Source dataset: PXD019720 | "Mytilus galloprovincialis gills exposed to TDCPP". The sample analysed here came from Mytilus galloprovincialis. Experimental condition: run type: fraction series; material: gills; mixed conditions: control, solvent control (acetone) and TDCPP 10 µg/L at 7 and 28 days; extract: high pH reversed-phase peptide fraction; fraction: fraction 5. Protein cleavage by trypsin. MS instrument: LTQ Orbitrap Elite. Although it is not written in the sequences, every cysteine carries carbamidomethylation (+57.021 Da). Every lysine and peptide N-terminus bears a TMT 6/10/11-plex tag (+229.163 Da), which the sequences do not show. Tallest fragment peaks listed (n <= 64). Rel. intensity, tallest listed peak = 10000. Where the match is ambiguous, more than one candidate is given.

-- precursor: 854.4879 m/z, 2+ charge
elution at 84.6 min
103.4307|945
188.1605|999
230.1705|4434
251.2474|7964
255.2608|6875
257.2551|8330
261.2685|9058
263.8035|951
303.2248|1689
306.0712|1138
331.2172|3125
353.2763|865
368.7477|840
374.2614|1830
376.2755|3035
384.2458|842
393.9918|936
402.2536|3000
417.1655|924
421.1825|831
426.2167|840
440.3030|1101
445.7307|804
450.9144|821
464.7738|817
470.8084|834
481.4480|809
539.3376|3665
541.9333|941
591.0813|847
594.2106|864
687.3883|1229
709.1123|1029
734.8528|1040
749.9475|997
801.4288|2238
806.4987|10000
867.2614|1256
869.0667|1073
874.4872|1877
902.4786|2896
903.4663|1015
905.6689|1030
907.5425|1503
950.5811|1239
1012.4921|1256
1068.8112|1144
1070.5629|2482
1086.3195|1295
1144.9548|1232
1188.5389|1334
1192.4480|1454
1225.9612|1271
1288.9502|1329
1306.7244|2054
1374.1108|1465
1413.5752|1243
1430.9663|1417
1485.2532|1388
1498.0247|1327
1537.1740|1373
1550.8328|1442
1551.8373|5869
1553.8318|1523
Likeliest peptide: TAPTSNTPAVYK (99%)
Precursor error: +0.2 ppm; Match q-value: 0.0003; Organism: Mytilus galloprovincialis; Order not fixed by the main ion series: P3-S5, P8-A9
Peak annotations: 230.1705 (intact tag); 303.2248 (a1); 331.2172 (b1); 374.2614 (a2); 376.2755 (y1); 384.2458 (b2-18); 402.2536 (b2); 539.3376 (y2); 687.3883 (b5); 801.4288 (b6); 806.4987 (y5); 874.4872 (a7); 902.4786 (b7); 907.5425 (y6); 1070.5629 (b9); 1306.7244 (y10)